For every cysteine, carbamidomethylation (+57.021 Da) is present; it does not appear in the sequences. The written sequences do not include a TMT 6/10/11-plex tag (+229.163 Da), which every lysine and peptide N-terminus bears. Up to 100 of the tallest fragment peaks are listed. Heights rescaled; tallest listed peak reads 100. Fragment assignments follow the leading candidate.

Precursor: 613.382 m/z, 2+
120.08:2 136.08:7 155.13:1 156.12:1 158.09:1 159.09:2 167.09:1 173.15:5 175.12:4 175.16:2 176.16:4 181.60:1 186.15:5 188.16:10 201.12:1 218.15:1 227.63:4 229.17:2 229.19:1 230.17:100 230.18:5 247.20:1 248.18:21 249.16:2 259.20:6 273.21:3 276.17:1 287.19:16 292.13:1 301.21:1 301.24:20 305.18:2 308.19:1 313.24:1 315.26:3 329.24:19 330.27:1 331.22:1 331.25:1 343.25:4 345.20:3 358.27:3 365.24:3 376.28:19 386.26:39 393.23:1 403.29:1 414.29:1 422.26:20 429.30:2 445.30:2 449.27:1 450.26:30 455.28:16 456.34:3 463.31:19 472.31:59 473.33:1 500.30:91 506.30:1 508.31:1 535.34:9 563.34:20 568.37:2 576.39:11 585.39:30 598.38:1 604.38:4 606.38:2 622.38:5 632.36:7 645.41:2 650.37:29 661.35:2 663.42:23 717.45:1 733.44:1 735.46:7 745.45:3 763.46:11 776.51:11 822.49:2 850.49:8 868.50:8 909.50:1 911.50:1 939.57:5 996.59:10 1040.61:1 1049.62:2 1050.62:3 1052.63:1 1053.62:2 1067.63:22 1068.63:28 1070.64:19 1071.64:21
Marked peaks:
- 376.28: y(1)+ +K
- 463.31: y(2)+ +S
- 576.39: y(3)+ +L
- 663.42: y(4)+ +S
- 776.51: y(5)+ +L
- 939.57: y(6)+ +Y
- 287.19: b(1)+ +G
- 450.26: b(2)+ +Y
- 563.34: b(3)+ +L
- 650.37: b(4)+ +S
- 763.46: b(5)+ +L
- 850.49: b(6)+ +S
- 358.27: y(1)-H2O+
- 445.30: y(2)-H2O+
- 645.41: y(4)-H2O+
- 632.36: b(4)-H2O+
- 745.45: b(5)-H2O+
- 259.20: a(1)+
- 422.26: a(2)+
- 535.34: a(3)+
- 622.38: a(4)+
- 735.46: a(5)+
- 822.49: a(6)+
- 604.38: parent-H2O++
- 136.08: immonium Y
- 230.17: cleaved tag
First choice: GYLSLSK (99%)
Molecular formula: C51[13C]8H98N10[15N]2O15
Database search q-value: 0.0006
Observed mass: 1224.749 Da
Order not fixed by the main ion series: none

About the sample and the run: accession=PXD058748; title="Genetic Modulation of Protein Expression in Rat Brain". Species sampled: Rattus norvegicus. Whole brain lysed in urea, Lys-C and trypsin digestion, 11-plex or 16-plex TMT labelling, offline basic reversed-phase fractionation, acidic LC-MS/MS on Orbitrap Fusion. Sample details: material: whole brain. Enzymatic digestion was performed using trypsin. Measured on Orbitrap Fusion (HCD).